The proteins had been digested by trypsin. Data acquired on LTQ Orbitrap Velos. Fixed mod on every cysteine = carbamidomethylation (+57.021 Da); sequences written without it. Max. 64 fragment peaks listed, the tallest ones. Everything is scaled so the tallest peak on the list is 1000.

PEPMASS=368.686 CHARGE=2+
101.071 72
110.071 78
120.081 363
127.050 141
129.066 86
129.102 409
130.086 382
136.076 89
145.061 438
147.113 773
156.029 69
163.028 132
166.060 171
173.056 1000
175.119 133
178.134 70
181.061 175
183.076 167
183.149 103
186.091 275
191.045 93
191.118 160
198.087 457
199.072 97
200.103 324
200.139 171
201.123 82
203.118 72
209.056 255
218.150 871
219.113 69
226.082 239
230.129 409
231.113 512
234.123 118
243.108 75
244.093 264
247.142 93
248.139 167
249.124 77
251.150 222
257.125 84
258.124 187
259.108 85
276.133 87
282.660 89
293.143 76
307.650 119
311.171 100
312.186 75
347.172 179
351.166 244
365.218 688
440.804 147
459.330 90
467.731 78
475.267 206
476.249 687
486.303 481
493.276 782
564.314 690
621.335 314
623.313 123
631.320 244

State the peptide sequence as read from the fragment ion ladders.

Precursor m/z = 368.686, charge = 2+, neutral mass = 735.357 Da.

Take water plus a proton (19.018) as the start and read the y series from the C-terminus:
y1 147.113: +128.095 = K
y2 218.150: +71.037 = A
y3 365.218: +147.068 = F
y4 493.276: +128.058 = Q
y5 564.314: +71.038 = A
y6 621.335: +57.021 = G
Whole peptide (MH+) minus the last y ion: 115.03 = D

The b series goes from the N-terminus, and its starting value is a proton (1.007):
b2 173.056: +172.049 = a gap that fits D + G (order open)
b3 244.093: +71.037 = A

The matched peptide is DGAQFAK, calculated mass 735.355 Da.

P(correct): 99%
Peak annotations: 101.071 imm(Q) | 120.081 imm(F) | 129.066 int. GA | 129.102 y1-H2O+ | 130.086 y1-NH3+ | 145.061 a2+ | 147.113 y1+ | 173.056 b2+ | 191.118 int. FA-CO | 200.103 int. AQ | 200.139 y2-H2O+ | 201.123 y2-NH3+ | 218.150 y2+ | 219.113 int. FA | 226.082 b3-H2O+ | 244.093 b3+ | 247.142 y4++ | 248.139 int. QF-CO | 257.125 int. GAQ | 276.133 int. QF | 282.660 y5++ | 311.171 y6++ | 347.172 int. AQF | 365.218 y3+ | 475.267 y4-H2O+ | 476.249 y4-NH3+ | 493.276 y4+ | 564.314 y5+ | 621.335 y6+